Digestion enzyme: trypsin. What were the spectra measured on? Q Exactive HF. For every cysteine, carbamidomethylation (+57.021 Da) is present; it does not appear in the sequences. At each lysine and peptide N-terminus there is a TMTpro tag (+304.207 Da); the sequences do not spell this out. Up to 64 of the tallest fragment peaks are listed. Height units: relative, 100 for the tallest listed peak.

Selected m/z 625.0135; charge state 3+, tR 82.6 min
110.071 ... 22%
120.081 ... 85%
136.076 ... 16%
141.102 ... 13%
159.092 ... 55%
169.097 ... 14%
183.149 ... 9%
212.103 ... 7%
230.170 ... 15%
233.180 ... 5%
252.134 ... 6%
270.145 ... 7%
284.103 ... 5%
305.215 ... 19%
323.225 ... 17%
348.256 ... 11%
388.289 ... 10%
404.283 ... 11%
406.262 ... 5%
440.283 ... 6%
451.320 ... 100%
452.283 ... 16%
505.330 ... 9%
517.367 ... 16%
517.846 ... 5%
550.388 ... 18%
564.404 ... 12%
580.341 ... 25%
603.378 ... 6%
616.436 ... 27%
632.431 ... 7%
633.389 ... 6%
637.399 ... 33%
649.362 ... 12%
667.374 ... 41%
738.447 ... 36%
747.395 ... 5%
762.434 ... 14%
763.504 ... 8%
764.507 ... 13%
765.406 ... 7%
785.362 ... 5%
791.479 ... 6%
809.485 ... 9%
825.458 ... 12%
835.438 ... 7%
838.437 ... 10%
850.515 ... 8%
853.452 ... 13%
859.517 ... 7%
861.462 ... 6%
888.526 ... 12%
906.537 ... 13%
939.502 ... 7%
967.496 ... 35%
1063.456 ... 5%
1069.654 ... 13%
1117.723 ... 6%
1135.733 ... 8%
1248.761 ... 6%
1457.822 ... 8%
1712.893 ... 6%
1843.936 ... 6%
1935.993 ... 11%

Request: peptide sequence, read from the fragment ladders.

In neutral form, the 3+ precursor at m/z 625.0135 has a mass of 1872.019 Da.

y series (read from the C-terminus; start 19.018, water plus a proton):
y1 451.320: +432.302 = K(+304.21)
y2 637.399: +186.079 = W
y3 738.447: +101.048 = T
y4 809.485: +71.038 = A
y5 906.537: +97.052 = P
Gap between the last y ion and the whole peptide (MH+): 966.49 = a gap, left open

We read the b series from the N-terminus, starting from a proton (1.007):
b1 452.283: +451.276 = F with the terminal +304.21
b2 580.341: +128.058 = Q
b3 667.374: +87.033 = S
b4 853.452: +186.078 = W
b5 967.496: +114.044 = N

With a calculated mass of 1872.018 Da, FQSWNPATWK is the matched peptide.

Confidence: 99%
Explained peaks: 120.081 -> imm(F), 141.102 -> int PA-CO, 159.092 -> imm(W), 169.097 -> int PA, 212.103 -> int NP, 252.134 -> int PAT-H2O, 270.145 -> int PAT, 305.215 -> whole tag, 451.320 -> y1, 452.283 -> b1, 580.341 -> b2, 637.399 -> y2, 649.362 -> b3-H2O, 667.374 -> b3, 738.447 -> y3, 791.479 -> y4-H2O, 809.485 -> y4, 825.458 -> a4, 835.438 -> b4-H2O, 853.452 -> b4, 888.526 -> y5-H2O, 906.537 -> y5, 939.502 -> a5, 967.496 -> b5